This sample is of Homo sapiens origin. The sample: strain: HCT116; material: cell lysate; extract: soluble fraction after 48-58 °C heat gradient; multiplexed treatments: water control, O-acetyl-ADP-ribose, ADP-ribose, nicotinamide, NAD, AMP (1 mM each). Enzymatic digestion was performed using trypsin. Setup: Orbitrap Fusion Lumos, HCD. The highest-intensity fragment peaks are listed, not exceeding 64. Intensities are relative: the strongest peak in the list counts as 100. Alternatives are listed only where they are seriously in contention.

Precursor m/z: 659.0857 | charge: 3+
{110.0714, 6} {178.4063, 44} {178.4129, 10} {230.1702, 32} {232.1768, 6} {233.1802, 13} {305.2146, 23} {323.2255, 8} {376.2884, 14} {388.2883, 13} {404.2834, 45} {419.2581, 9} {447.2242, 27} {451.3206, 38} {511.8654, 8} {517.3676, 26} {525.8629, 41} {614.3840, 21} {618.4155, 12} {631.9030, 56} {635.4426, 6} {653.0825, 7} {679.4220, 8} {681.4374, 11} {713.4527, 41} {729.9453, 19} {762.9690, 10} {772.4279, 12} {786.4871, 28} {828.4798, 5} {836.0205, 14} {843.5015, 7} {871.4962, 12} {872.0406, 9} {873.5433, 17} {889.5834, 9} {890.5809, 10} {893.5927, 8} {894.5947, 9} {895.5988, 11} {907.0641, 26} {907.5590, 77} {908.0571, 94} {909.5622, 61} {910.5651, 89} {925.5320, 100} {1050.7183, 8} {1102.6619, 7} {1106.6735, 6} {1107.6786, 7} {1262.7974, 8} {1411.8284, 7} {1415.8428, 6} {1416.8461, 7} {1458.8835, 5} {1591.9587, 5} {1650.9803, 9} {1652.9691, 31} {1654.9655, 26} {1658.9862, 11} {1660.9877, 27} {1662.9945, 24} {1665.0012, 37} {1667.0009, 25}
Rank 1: (+304.21)-VITK(+304.21)PDVYK(+304.21) [99%]
Mods: a TMTpro tag on the N-terminus, a TMTpro tag on K4 and a TMTpro tag on K9
Chemical formula: C74[13C]21H158N14[15N]6O23
Calculated monoisotopic mass: 1974.2335 Da
Mass error: +0.9 ppm
Bond coverage: 8 of 8
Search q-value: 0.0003
Observed mass: 1974.235 Da
Order not shown by the fragments: none
Annotated peaks:
ion	m/z
whole tag	305.21
a1	376.29
b1	404.28
y1	451.32
b2	517.37
b4^2	525.86
y2	614.38
b3	618.42
b6^2	631.90
precursor-H2O^3	653.08
y6^2	679.42
b7^2	681.44
y3	713.45
y7^2	729.95
b8^2	762.97
y8^2	786.49
y4	828.48
y5	925.53
b4	1050.72
b6	1262.80
y7	1458.88